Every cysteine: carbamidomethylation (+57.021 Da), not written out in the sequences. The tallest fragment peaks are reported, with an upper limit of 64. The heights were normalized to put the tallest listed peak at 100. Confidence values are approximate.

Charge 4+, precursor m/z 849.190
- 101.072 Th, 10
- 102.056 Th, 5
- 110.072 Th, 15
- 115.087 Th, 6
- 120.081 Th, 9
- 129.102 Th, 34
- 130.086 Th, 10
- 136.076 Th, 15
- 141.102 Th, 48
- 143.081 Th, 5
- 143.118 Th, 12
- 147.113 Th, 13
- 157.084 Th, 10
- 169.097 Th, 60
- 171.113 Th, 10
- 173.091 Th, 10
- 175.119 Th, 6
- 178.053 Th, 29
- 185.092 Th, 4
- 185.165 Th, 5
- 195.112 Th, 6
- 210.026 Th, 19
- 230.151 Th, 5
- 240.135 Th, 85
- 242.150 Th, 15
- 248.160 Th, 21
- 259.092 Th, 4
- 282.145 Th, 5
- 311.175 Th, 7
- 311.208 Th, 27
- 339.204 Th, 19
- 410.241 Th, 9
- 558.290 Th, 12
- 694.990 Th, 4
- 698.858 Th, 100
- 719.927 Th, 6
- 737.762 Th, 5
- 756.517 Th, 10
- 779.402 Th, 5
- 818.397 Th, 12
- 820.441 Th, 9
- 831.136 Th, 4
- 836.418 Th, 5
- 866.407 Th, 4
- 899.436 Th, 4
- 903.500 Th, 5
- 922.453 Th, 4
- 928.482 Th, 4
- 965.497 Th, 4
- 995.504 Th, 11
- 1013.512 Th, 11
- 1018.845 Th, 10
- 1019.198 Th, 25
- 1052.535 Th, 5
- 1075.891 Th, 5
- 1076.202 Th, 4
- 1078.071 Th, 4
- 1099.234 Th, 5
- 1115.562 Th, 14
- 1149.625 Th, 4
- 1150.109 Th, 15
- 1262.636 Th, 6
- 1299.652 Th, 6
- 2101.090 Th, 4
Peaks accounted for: 147.11 -> y1; 248.16 -> y2; 1013.51 -> y10; 820.44 -> y15(2+); 1078.07 -> y19(2+); 1150.11 -> y21(2+); 995.50 -> y27(3+); 1019.20 -> y28(3+); 1075.89 -> y30(3+); 169.10 -> b2; 240.14 -> b3; 339.20 -> b4; 410.24 -> b5; 129.10 -> y1-H2O; 130.09 -> y1-NH3; 230.15 -> y2-H2O; 141.10 -> a2; 311.21 -> a4; 115.09 -> int(AA-CO); 143.08 -> int(AA); 143.12 -> int(AV-CO); 171.11 -> int(AV); 242.15 -> int(AAV); 259.09 -> int(EE); 102.06 -> imm(E); 110.07 -> imm(H)
Likeliest peptide: PAAVAAENEEIGSHIKHRVQ[+0.9840]ELGHGCAALVTK
Certainty: highly likely, 85%
Other possibilities: PAAVAAEN[+0.9840]EEIGSHIKHRVQELGHGCAALVTK [less likely, 5%]
Modified residues: deamidation on Q20 | Elemental formula: C145H237N45O47S | Theoretical neutral mass: 3392.7259 Da | Bond coverage: 10 of 31 | Neutral mass: 3392.731 Da

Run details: The biological material was derived from Homo sapiens. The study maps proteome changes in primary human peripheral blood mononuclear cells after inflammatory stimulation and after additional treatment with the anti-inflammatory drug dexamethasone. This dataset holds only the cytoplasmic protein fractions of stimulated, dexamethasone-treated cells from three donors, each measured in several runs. Sample conditions: material: peripheral blood mononuclear cells; treatment: inflammatory stimulation plus dexamethasone; extract: cytoplasmic proteins. Protease: trypsin. Precursors were fragmented using HCD.